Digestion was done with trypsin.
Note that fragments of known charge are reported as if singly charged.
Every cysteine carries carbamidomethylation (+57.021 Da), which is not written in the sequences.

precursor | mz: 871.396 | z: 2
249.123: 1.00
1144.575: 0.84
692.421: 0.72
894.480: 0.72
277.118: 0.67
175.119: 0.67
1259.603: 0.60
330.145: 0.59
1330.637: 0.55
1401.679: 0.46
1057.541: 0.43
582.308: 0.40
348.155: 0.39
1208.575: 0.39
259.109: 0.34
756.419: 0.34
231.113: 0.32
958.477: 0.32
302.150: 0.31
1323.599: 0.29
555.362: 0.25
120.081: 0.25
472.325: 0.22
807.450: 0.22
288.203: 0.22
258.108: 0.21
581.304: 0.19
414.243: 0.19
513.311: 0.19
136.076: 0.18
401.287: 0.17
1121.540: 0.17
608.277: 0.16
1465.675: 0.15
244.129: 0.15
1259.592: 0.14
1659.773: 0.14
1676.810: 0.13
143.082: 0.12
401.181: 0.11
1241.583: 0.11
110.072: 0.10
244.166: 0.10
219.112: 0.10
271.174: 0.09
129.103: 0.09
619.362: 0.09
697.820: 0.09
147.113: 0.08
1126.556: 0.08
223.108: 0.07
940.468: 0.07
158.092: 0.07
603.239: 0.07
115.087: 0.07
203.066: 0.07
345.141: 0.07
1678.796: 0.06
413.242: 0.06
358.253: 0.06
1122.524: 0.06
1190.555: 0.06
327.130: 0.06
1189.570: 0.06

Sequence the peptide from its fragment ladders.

At charge 2+, a precursor m/z of 871.396 gives a neutral mass of 1740.777 Da.

y series, C-terminal residue first, counted from water plus a proton (19.018):
y1 175.119: +156.101 = R
y2 288.203: +113.084 = L/I
y3 401.287: +113.084 = L/I
y4 472.325: +71.038 = A
y5 619.362: +147.037 = M(+15.99)
y6 756.419: +137.057 = H
y8 958.477: +202.058 = maybe A + M, or D + S; order not shown
y9 1121.540: +163.063 = Y
y10 1208.575: +87.035 = S
y11 1323.599: +115.024 = D
y13 1465.675: +142.076 = perhaps A + A
Between the last y ion and the whole peptide (MH+): 276.11 = maybe E + F; order not shown

b series from the N-terminal end, starting value H+ (1.007):
b2 277.118: +276.111 = maybe E + F; order not shown
b3 348.155: +71.037 = A

Across the two ladders, b 348.155 to the complement of y 1323.599: 71.04 = A

These singly charged ions give only part of the sequence: <276.111>AADSY<202.058>HM(+15.99)ALLR. L is written for L/I.

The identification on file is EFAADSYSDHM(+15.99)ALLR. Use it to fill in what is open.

EF weighs 276.111, for the gap of 276.111.
SD weighs 202.059, for the gap of 202.058.
Total: 1740.778 Da calculated, 1740.777 Da from the precursor.

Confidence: 0.99
Labelled peaks: immonium H = 110.072 | int(AA-CO) = 115.087 | immonium F = 120.081 | immonium Y = 136.076 | int(AA) = 143.082 | y1-NH3 = 158.092 | y1 = 175.119 | int(DS) = 203.066 | int(FA) = 219.112 | a2 = 249.123 | int(AAD) = 258.108 | b2-H2O = 259.109 | y2-NH3 = 271.174 | b2 = 277.118 | y2 = 288.203 | b3-H2O = 330.145 | int(AADS) = 345.141 | b3 = 348.155 | b4-H2O = 401.181 | y3 = 401.287 | y4 = 472.325 | y5-CH4SO = 555.362 | b6-H2O = 603.239 | y5 = 619.362 | y6-CH4SO = 692.421 | y12 2+ = 697.820 | y6 = 756.419 | y7-CH4SO = 807.450 | y8-CH4SO = 894.480 | y8-H2O = 940.468 | y8 = 958.477 | y9-CH4SO = 1057.541 | y9 = 1121.540 | y10-CH4SO = 1144.575 | y10-H2O = 1190.555 | y10 = 1208.575 | y11-CH4SO = 1259.603 | y11 = 1323.599 | y12-CH4SO = 1330.637 | y13-CH4SO = 1401.679 | y13 = 1465.675